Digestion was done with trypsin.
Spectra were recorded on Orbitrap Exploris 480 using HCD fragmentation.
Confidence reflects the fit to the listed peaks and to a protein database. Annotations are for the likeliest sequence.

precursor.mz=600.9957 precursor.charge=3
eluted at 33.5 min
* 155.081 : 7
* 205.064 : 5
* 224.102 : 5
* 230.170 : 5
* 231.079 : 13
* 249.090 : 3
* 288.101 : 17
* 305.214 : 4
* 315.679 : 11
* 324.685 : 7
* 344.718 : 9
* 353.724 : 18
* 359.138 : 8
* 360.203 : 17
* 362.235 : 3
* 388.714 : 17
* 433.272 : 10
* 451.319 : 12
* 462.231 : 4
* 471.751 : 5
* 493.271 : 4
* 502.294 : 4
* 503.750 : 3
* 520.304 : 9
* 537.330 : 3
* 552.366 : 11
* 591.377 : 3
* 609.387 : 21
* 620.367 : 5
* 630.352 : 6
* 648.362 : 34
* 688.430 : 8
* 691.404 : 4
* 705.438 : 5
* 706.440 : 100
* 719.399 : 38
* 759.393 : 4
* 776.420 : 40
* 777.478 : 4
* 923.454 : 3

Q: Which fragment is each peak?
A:
451.319 y1
552.366 y2
609.387 y3
706.440 y4
353.724 y4(2+)
777.478 y5
362.235 b1
433.272 b2
520.304 b3
648.362 b4
719.399 b5
776.420 b6
923.454 b7
591.377 y3-H2O
688.430 y4-H2O
344.718 y4-H2O(2+)
502.294 b3-H2O
630.352 b4-H2O
759.393 b6-NH3
620.367 a4
691.404 a5
155.081 internal PG
205.064 internal GM[Oxidation]
231.079 internal M[Oxidation]T-H2O
249.090 internal M[Oxidation]T
305.214 whole tag

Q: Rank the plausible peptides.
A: [TMTpro]-GASQAGM[Oxidation]TAPGTK[TMTpro] - secure, 99%